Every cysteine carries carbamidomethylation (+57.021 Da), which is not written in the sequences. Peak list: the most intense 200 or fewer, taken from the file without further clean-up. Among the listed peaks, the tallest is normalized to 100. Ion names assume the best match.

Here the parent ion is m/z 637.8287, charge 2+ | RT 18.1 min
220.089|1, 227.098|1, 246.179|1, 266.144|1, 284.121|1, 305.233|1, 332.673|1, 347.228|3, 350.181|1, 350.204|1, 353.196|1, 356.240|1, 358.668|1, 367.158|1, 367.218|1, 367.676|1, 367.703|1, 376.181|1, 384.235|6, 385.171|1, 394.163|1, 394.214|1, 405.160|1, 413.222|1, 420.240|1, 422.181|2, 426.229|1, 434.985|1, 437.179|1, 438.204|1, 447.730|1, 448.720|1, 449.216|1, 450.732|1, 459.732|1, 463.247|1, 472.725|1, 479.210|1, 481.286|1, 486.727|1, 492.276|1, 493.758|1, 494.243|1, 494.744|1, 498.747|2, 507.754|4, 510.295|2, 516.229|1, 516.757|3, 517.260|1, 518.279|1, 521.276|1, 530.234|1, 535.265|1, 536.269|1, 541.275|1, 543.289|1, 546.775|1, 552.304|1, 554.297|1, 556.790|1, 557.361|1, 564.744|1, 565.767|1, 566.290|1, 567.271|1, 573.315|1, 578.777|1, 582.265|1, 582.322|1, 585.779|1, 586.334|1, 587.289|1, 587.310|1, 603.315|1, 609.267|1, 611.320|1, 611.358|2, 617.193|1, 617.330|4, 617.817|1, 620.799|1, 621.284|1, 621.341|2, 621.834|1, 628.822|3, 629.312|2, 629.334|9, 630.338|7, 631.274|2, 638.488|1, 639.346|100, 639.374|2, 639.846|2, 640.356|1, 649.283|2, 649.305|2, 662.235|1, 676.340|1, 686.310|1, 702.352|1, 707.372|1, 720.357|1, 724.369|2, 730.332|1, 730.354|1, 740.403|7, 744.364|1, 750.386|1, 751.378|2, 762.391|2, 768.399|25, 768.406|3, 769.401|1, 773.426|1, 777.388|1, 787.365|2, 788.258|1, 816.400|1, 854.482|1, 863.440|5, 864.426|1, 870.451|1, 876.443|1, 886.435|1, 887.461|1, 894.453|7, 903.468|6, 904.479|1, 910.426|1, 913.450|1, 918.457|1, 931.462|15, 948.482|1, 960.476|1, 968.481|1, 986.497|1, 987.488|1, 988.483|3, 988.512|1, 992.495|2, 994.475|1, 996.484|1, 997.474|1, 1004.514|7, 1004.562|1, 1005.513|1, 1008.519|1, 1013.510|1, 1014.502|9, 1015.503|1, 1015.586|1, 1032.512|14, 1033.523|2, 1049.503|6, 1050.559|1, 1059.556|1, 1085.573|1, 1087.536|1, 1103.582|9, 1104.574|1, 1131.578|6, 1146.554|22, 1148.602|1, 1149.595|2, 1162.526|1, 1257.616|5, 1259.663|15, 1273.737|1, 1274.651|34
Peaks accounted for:
- 422.181: y3 +SCR
- 535.265: y4 +L
- 649.305: y5 +N
- 762.391: y6 +L
- 863.440: y7 +T
- 1049.503: y9 +GE
- 1146.554: y10 +P
- 628.822: prec-H2O++
- 629.312: prec-NH3++
- 1274.651: prec
- 536.269: y4 13C
Matches:
  KPGETLNLSCR (confidence 99%)
Precursor error: -1.6 ppm; Share of listed intensity explained: 18%; Bonds covered: 7 of 10; Neutral mass: 1273.643 Da; Order not shown by the fragments: G3-E4, S9-R11

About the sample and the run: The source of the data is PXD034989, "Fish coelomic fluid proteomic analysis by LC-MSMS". Proteins were cut into peptides with trypsin. Instrument of acquisition: timsTOF Pro.